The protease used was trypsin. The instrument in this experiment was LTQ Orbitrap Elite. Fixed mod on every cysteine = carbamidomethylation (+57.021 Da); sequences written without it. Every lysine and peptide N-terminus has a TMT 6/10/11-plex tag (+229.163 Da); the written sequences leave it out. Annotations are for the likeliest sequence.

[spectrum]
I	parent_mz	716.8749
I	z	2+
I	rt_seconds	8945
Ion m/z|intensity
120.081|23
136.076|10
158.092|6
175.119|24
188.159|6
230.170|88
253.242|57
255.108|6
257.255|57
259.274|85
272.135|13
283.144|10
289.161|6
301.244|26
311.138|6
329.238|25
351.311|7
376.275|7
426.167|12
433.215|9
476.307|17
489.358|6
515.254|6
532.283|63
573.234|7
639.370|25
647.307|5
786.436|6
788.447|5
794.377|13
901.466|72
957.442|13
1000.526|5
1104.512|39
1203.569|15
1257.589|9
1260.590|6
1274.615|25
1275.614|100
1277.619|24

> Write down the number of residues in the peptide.
10 residues in total.

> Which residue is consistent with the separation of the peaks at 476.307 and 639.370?
The spacing comes out at 163.063. That corresponds to tyrosine (Y), residue mass 163.063.

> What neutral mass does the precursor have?
1431.735 Da. Working: subtract the proton mass 1.00728 from the m/z, then multiply by 2.

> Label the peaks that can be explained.
Imm-F (120.081), Imm-Y (136.076), y1-NH3 (158.092), y1 (175.119), whole tag (230.170), y2-NH3 (272.135), internal FY-CO (283.144), y2 (289.161), a1 (301.244), internal FY (311.138), b1 (329.238), internal YFD (426.167), y4 (433.215), b2 (476.307), y5-NH3 (515.254), y5 (532.283), internal FYFD (573.234), b3 (639.370), y6 (647.307), b4 (786.436), y7 (794.377), b5 (901.466), y8 (957.442), b6 (1000.526), y9 (1104.512)

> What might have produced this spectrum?
VFYFDVGSNR, probability 0.99